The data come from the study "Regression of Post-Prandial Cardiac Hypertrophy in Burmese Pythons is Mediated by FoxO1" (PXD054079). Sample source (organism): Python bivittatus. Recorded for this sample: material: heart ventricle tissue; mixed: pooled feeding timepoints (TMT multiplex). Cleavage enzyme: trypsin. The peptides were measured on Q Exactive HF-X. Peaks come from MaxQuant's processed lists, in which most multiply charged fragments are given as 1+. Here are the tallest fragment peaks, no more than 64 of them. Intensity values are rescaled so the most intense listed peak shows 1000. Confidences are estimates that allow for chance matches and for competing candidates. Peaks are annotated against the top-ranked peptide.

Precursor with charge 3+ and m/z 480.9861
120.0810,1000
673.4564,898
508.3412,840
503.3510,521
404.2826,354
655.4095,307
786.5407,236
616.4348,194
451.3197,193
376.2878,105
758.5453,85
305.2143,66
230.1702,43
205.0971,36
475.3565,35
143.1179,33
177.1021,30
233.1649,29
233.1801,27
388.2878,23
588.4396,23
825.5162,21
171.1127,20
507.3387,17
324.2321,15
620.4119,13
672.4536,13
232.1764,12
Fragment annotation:
451.3197 y1 +K[+304.2071]
508.3412 y2 +G
655.4095 y3 +F
825.5162 y5 +GL
404.2826 b1 +[+304.2071]-V
503.3510 b2 +V
616.4348 b3 +I
673.4564 b4 +G
786.5407 b5 +L
376.2878 a1
475.3565 a2
588.4396 a3
758.5453 a5
143.1179 internal-IG-28
171.1127 internal-IG
177.1021 internal-FG-28
205.0971 internal-FG
120.0810 imm F
305.2143 whole tag
First choice: [+304.2071]-VVIGLFGK[+304.2071] (near certain, 99%)
Modified residues: a TMTpro tag on the N-terminus and a TMTpro tag on K8 | Formula: C57[13C]14H119N11[15N]4O15 | Error: +0.2 ppm | Backbone bonds with an ion: 7 of 7 | Species: Python bivittatus | Observed mass: 1439.936 Da | Order taken from the database: none